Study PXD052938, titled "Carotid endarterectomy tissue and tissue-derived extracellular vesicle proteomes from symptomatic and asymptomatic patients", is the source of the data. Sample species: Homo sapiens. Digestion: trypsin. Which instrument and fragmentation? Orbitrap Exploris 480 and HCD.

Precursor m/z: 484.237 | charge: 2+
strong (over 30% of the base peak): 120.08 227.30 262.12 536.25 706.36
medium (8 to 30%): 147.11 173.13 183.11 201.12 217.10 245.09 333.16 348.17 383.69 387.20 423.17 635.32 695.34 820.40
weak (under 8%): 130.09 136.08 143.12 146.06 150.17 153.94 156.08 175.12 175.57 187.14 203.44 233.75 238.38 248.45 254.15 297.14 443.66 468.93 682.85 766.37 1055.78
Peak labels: -
Potential peptides: unidentified